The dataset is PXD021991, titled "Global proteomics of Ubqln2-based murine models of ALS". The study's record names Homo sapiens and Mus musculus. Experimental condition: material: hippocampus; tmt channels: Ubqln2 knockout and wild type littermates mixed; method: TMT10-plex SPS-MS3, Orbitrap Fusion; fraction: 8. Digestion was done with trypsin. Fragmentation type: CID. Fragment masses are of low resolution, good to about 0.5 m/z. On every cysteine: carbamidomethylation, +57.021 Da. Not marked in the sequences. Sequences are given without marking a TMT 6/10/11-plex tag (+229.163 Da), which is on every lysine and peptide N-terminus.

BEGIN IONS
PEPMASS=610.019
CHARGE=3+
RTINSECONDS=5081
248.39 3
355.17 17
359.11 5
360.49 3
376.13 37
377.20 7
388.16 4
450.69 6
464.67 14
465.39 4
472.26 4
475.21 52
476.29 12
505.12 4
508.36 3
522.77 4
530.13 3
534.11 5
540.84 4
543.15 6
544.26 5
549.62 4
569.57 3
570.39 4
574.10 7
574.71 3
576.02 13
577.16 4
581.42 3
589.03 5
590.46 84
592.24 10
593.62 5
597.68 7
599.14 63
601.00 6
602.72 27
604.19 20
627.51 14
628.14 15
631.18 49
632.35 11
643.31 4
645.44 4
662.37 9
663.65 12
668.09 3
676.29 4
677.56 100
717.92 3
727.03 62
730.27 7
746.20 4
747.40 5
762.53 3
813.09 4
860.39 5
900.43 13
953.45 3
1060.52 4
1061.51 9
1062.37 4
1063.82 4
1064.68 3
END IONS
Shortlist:
1. SAPPCASPTVGVVK (0.99)
Modified residues: only the fixed ones | Elemental formula: C75[13C]8H140N18[15N]2O23S | Calculated mass: 1827.0330 Da | Intensity explained: 70% | Cleavages seen: 8 of 13 | From protein: C2 domain-containing protein 5 (C2cd5, Q7TPS5) | Location: 880-893 | Species: Mus musculus | Observed mass: 1827.035 Da | Stretches of unproven order: S1-A2, P3-A6, P8-T9
Fragment matches: 359.11 [y1-NH3] | 376.13 [y1] | 377.20 [y1 13C] | 388.16 [b2] | 450.69 [b7++] | 464.67 [y7++] | 475.21 [y2] | 476.29 [y2 13C] | 508.36 [y8++] | 549.62 [b9++] | 590.46 [b10-H2O++] | 599.14 [b10++] | 604.19 [prec-H2O+++] | 628.14 [b11++] | 631.18 [y4] | 632.35 [y4 13C] | 663.65 [y11-H2O++ or y11-NH3++] | 677.56 [b12++] | 727.03 [b13++] | 730.27 [y5] | 900.43 [b7]